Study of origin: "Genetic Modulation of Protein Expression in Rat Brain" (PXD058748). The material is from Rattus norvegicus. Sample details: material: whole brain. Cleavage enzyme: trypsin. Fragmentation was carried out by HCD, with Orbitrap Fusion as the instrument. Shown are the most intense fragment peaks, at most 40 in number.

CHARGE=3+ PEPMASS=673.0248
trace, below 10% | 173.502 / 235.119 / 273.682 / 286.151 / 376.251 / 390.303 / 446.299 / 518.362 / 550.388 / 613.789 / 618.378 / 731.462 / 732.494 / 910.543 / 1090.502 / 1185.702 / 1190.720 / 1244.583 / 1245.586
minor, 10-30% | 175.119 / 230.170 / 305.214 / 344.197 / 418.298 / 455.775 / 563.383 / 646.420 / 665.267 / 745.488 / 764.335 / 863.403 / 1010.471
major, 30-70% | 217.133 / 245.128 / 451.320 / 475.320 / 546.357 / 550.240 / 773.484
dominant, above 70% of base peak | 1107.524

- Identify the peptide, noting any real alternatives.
  [+304.2071]-LGAQVHPFVVDC[+57.0215]SQR
Confidence: 0.99
Competing matches: none

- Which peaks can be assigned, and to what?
  y1 = 175.119, internal PF-CO = 217.133, internal HP = 235.119, internal PF = 245.128, y2-NH3 = 286.151, whole tag = 305.214, internal PFV = 344.197, a1 = 390.303, b1 = 418.298, b6^2 = 455.775, b2 = 475.320, a3 = 518.362, b3 = 546.357, y4 = 550.240, y10-H2O^2 = 613.789, y5 = 665.267, a5 = 745.488, y6 = 764.335, b5 = 773.484, y7 = 863.403, b6 = 910.543, y8 = 1010.471, y9-NH3 = 1090.502, y9 = 1107.524, y10 = 1244.583, y10 M+1 = 1245.586

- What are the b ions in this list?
  b1, b2, b3, b5 and b6.

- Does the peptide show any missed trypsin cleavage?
  None were missed.

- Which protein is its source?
  Estradiol 17-beta-dehydrogenase 11 (Hsd17b11, Q6AYS8), residues 83 to 97 (other genes whose proteins hold it: 1).

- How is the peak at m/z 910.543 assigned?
  m/z 910.543 is due to b6, that is, the first 6 residues (LGAQVH), charge 1+.